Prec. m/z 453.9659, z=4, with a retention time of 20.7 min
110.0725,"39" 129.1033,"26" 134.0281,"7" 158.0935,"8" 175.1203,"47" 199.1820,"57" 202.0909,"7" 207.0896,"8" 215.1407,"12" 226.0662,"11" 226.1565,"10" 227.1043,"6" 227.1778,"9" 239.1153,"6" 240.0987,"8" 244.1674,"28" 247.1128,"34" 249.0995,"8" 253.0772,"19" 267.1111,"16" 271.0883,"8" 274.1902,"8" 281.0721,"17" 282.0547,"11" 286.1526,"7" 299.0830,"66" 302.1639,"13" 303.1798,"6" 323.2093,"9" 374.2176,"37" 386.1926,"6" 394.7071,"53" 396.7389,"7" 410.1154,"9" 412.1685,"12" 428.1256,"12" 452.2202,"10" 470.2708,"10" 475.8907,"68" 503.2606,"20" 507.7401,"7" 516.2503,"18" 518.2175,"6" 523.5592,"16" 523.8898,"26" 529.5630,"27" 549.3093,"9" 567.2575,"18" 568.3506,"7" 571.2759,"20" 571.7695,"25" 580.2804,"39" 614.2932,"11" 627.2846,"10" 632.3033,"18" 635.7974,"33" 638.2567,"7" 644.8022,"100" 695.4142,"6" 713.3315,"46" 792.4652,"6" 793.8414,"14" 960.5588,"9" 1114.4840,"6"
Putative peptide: ILC[Carbamidomethyl]HEQQDREEAQR via the M+1 peak (prob. 80%); else ILC[Carbamidomethyl]HEQ[Deamidated]QDREEAQR (prob. 10%)
A deamidated peptide is hard to tell from a heavier isotope of the unmodified one.
Protein: Serine/threonine-protein kinase 16 (STK16, O75716) | Position in protein: 51-64 | Organism: Homo sapiens | Neutral mass: 1811.834 Da (M+1 peak)
Explained peaks under the best match:
  175.1203 y1
  303.1798 y2
  374.2176 y3
  503.2606 y4
  632.3033 y5
  394.7071 y6 2+
  452.2202 y7 2+
  516.2503 y8 2+
  580.2804 y9 2+
  644.8022 y10 2+
  713.3315 y11 2+
  475.8907 y11 3+
  227.1778 b2
  158.0935 y1-NH3
  286.1526 y2-NH3
  614.2932 y5-H2O
  386.1926 y6-NH3 2+
  507.7401 y8-NH3 2+
  571.2759 y9-H2O 2+
  571.7695 y9-NH3 2+
  635.7974 y10-H2O 2+
  199.1820 a2
  239.1153 internal-HE-CO
  249.0995 internal-HE-H2O
  267.1111 internal-HE
  110.0725 immonium H

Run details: The sample originates from Homo sapiens. Proteolytic enzyme: trypsin. Fragmentation was done with HCD.